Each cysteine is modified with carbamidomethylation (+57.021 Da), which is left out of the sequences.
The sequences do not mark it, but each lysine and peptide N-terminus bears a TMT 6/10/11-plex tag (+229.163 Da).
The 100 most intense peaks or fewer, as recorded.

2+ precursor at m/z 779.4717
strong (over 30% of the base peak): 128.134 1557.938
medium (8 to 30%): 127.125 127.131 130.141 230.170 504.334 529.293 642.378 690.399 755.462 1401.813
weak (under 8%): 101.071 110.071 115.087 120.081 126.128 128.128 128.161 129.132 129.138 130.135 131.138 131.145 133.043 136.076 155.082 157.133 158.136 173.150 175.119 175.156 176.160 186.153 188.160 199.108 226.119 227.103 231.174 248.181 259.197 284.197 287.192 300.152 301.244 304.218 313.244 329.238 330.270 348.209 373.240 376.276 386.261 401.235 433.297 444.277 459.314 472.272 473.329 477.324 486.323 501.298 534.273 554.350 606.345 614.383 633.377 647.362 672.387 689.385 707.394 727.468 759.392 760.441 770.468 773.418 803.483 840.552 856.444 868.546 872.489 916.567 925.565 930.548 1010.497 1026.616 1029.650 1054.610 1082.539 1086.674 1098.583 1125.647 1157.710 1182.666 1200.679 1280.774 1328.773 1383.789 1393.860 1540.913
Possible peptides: {"GNAGLLLGEAGK": "99%"}
Elemental formula: C63[13C]8H122N16[15N]2O20 | Theoretical neutral mass: 1556.9292 Da | Intensity explained: 85% | Cleavages seen: 11 of 11 | Protein's organism: Homo sapiens | Neutral mass: 1556.929 Da | Termini: one end was not made by the enzyme
Peak annotations: 126.128 reporter ion, 127.125 reporter ion, 127.131 reporter ion, 128.128 reporter ion, 128.134 reporter ion, 129.132 reporter ion, 129.138 reporter ion, 130.135 reporter ion, 130.141 reporter ion, 131.138 reporter ion, 131.145 reporter ion, 230.170 intact tag, 231.174 intact tag 13C, 259.197 a1, 284.197 GLL internal, 287.192 b1, 373.240 a2, 376.276 y1, 401.235 b2, 433.297 y2, 444.277 a3, 472.272 b3, 486.323 y3-H2O, 501.298 a4, 504.334 y3, 529.293 b4, 614.383 a5, 633.377 y4, 642.378 b5, 672.387 y5-H2O, 690.399 y5, 727.468 a6, 755.462 b6, 770.468 parent-H2O^2+, 803.483 y6, 840.552 a7, 868.546 b7, 916.567 y7, 925.565 b8, 1026.616 a9, 1029.650 y8, 1054.610 b9, 1086.674 y9, 1125.647 b10, 1157.710 y10, 1182.666 b11, 1557.938 parent

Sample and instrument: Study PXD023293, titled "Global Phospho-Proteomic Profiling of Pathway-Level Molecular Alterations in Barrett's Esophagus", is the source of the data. Origin (species): Homo sapiens. The sample: material: esophageal biopsy; multiplexed: Barrett's esophagus, paired adjacent normal and non-Barrett's control biopsies. Digestion enzyme: trypsin. MS instrument: Q Exactive HF-X. Multiply charged fragments may be listed at their singly charged m/z, since the data were charge-deconvoluted.